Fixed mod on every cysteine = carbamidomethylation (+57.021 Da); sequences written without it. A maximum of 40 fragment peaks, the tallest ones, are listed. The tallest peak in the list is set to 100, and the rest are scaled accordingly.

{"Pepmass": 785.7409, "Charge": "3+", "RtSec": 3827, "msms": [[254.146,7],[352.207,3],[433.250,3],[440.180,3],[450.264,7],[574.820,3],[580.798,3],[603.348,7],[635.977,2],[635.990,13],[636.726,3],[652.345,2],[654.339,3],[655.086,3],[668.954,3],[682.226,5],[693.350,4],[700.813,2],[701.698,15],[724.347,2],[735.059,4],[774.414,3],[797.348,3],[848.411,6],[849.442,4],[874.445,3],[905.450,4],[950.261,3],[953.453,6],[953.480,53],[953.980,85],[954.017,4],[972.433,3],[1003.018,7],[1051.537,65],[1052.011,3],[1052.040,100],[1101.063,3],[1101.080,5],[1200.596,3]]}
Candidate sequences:
1. GPVPVPLTSGLHYYTNLEELR (fairly confident)
Elemental formula: C108H167N27O32
Observed mass: 2354.201 Da
Order not fixed by the main ion series: G1-P2, P6-L7, T8-H12, T15-R21
Peak identities: 254.146 = b3, 450.264 = b5, 848.411 = y14^2, 874.445 = y7, 953.480 = y16^2, 953.980 = y16^2+i, 1003.018 = y17^2, 1051.537 = y18^2, 1052.040 = y18^2+i, 1101.080 = y19^2, 1200.596 = y9

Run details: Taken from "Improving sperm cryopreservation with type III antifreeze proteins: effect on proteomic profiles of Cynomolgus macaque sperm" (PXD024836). Recorded for this sample: organism: Macaca fascicularis; material: sperm. Enzyme: trypsin. MS instrument: timsTOF Pro.